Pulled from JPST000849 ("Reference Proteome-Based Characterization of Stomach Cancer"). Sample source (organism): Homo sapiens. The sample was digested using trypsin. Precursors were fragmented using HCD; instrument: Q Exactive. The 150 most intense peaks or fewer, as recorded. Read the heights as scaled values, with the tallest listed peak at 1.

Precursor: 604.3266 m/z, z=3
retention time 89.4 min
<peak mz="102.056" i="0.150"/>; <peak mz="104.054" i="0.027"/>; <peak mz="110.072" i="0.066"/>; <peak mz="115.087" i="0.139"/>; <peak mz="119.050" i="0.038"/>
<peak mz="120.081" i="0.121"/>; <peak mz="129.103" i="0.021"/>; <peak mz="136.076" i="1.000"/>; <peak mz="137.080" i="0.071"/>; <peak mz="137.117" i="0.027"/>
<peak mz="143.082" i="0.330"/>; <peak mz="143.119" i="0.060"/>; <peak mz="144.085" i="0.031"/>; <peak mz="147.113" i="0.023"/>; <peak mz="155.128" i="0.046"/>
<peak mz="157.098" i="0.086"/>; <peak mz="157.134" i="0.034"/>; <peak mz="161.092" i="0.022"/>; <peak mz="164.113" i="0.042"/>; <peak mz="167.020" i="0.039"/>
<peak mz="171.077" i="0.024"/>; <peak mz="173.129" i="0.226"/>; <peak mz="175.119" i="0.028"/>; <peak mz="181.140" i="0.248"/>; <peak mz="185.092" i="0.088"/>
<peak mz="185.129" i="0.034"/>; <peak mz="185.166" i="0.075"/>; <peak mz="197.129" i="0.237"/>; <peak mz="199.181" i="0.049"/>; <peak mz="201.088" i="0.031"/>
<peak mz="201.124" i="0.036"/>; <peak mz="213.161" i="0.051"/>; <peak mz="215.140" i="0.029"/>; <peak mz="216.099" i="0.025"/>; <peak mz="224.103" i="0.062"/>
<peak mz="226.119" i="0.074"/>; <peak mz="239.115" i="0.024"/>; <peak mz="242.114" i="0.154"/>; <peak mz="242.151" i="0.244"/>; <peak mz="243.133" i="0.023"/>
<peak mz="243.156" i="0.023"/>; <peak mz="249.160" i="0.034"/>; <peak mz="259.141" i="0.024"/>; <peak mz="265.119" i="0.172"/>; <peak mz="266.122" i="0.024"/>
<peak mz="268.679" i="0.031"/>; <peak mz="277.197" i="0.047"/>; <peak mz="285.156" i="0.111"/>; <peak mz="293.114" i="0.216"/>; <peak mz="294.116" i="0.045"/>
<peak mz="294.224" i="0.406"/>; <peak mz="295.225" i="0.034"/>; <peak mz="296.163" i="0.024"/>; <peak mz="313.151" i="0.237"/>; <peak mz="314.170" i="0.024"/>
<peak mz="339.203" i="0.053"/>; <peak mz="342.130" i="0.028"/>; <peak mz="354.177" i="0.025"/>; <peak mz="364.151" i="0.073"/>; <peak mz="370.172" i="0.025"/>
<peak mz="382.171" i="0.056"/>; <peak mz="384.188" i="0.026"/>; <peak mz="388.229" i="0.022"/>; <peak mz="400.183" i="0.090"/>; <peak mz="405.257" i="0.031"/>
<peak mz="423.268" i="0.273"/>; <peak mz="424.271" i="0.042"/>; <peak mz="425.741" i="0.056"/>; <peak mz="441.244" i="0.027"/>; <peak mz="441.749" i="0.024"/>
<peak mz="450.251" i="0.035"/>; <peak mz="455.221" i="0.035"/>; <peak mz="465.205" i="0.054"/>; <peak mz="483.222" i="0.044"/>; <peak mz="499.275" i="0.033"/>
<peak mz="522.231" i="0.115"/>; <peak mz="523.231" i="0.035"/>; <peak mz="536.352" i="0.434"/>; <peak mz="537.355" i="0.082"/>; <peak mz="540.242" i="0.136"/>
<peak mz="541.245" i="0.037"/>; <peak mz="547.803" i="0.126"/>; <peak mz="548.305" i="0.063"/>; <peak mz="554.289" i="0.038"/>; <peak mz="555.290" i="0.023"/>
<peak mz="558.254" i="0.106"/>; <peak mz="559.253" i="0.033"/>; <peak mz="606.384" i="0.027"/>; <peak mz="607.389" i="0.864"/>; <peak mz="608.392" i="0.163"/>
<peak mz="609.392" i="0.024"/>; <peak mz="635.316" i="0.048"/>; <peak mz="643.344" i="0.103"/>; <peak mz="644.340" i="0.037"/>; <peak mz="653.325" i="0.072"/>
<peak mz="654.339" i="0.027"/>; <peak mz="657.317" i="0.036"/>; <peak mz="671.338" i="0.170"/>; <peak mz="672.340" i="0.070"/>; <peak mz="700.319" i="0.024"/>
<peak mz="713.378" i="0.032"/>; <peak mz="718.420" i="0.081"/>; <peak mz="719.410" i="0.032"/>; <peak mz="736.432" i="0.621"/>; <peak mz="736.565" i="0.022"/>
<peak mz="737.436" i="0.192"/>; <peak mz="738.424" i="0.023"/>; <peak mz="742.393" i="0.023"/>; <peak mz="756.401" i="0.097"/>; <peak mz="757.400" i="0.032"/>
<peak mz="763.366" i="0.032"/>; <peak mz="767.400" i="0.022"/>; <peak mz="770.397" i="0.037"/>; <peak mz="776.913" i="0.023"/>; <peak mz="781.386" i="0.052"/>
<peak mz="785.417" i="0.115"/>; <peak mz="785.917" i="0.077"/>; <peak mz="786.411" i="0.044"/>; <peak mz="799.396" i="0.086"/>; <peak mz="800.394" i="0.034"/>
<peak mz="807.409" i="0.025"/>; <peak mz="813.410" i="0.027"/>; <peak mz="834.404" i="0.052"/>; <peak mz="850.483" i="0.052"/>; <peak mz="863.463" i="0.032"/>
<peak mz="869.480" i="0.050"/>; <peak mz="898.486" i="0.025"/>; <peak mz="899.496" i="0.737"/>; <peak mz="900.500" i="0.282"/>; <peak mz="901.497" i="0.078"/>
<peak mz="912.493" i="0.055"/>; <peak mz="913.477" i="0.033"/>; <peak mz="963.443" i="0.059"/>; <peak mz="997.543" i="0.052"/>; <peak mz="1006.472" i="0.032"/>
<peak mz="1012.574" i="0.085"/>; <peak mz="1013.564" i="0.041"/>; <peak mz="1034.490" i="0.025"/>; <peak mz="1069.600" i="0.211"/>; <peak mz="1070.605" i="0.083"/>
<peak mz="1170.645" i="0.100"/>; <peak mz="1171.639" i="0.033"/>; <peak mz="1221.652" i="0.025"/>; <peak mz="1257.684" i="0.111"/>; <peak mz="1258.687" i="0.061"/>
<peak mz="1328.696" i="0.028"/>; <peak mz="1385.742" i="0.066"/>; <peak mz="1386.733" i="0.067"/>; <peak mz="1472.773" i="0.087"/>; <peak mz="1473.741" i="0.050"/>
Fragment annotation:
- y1+ +R[Label:13C(6)], 181.140
- y2+ +L, 294.224
- y3+ +E, 423.268
- y4+ +L, 536.352
- y4++, 268.679
- y5+ +A, 607.389
- y6+ +E, 736.432
- y7+ +Y, 899.496
- y7++, 450.251
- y8+ +I, 1012.574
- y9+ +G, 1069.600
- y10+ +T, 1170.645
- y11+ +S, 1257.684
- y13+ +GA, 1385.742
- y14+ +S, 1472.773
- y15++ +P, 785.417
- b2+ +AA, 143.082
- b3+ +V, 242.151
- b4+ +P, 339.203
- b10+, 799.396
- y1-NH3+, 164.113
- y2-NH3+, 277.197
- y3-H2O+, 405.257
- y6-H2O+, 718.420
- y6-NH3+, 719.410
- y7-H2O++, 441.244
- b10-H2O+, 781.386
- a2+, 115.087
- internal-PS-CO, 157.098
- internal-AL-CO, 157.134
- internal-PS, 185.092
- internal-AL, 185.129
- internal-VP, 197.129
- internal-EA, 201.088
- internal-LE-CO, 215.140
- internal-SGA, 216.099
- internal-PSG-H2O, 224.103
- internal-PSG, 242.114
- internal-LE, 243.133
- internal-YE-CO, 265.119
- internal-YE, 293.114
- internal-EAL-H2O, 296.163
- internal-PSGA, 313.151
- internal-EAL, 314.170
- internal-YEA, 364.151
- internal-PSGAS, 400.183
- imm(E), 102.056
- imm(Y), 136.076
- imm(Y) isotope, 137.080
- b2+ isotope, 144.085
- b3+ isotope, 243.156
- internal-YE-CO isotope, 266.122
- internal-YE isotope, 294.116
- y2+ isotope, 295.225
- y3+ isotope, 424.271
- y7-H2O++ isotope, 441.749
- y4+ isotope, 537.355
- y5+ isotope, 608.392
- y5+ 2nd isotope, 609.392
- y6+ isotope, 737.436
- y15++ isotope, 785.917
- b10+ isotope, 800.394
- y7+ isotope, 900.500
- y7+ 2nd isotope, 901.497
- y9+ isotope, 1070.605
- y10+ isotope, 1171.639
- y11+ isotope, 1258.687
Top hit: AAVPSGASTGIYEALELR[Label:13C(6)]
Certainty: firm
Modifications: a heavy SILAC label on R18
Formula: C73[13C]6H129N21O27
Precursor mass error: +0.6 ppm
Bonds covered: 15 of 17
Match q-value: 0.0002
Stretches of unproven order: G6-A7